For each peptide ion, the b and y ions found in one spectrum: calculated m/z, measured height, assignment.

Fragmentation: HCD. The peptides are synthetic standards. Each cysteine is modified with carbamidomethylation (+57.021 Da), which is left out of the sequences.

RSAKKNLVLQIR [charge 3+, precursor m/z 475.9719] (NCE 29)
[175.119, 176] [y1]
[286.187, 411] [b5(2+)]
[343.209, 353] [b6(2+)]
[399.751, 705] [b7(2+)]
[416.262, 235] [y3]
[443.272, 294] [b4]
[449.285, 764] [b8(2+)]
[492.322, 118] [y8(2+)]
[505.827, 118] [b9(2+)]
[529.346, 999] [y4]
[569.856, 59] [b10(2+)]
[571.367, 176] [b5]
[628.414, 646] [y5]
[741.498, 235] [y6]
[855.541, 176] [y7]

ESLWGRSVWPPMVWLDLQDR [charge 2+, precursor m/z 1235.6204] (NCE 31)
[175.119, 636] [y1]
[531.289, 999] [y4]
[1101.548, 272] [b9]
[1171.099, 182] [y19(2+)]
[1369.693, 182] [y11]

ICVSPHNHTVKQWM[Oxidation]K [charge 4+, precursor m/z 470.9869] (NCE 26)
[147.113, 57] [y1]
[274.122, 238] [b2]
[294.148, 11] [y2]
[368.694, 23] [y5(2+)]
[373.190, 34] [b3]
[418.228, 11] [y6(2+)]
[442.224, 68] [y10(3+)]
[460.222, 23] [b4]
[468.752, 45] [y7(2+)]
[474.575, 397] [y11(3+)]
[480.228, 45] [y3]
[503.586, 227] [y12(3+)]
[536.609, 420] [y13(3+)]
[537.282, 193] [y8(2+)]
[557.275, 23] [b5]
[573.280, 11] [b10(2+)]
[578.945, 57] [b14(3+)]
[589.952, 999] [y14(3+)]
[594.303, 91] [y9(2+)]
[608.286, 68] [y4]
[662.833, 148] [y10(2+)]
[711.359, 409] [y11(2+)]
[736.381, 57] [y5]
[754.875, 534] [y12(2+)]
[804.409, 23] [y13(2+)]
[835.449, 34] [y6]
[936.497, 11] [y7]

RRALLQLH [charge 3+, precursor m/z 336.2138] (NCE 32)
[156.077, 999] [y1]
[157.108, 70] [b2(2+)]
[192.627, 70] [b3(2+)]
[249.169, 120] [b4(2+)]
[269.161, 70] [y2]
[305.711, 220] [b5(2+)]
[369.740, 649] [b6(2+)]
[397.219, 20] [y3]
[426.282, 30] [b7(2+)]
[497.331, 40] [b4]
[510.303, 20] [y4]
[610.415, 130] [b5]
[738.473, 120] [b6]

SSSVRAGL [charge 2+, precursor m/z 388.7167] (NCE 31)
[132.102, 80] [y1]
[175.071, 190] [b2]
[189.123, 60] [y2]
[416.262, 190] [y4]
[515.330, 270] [y5]
[602.362, 999] [y6]
[645.331, 40] [b7]
[689.394, 260] [y7]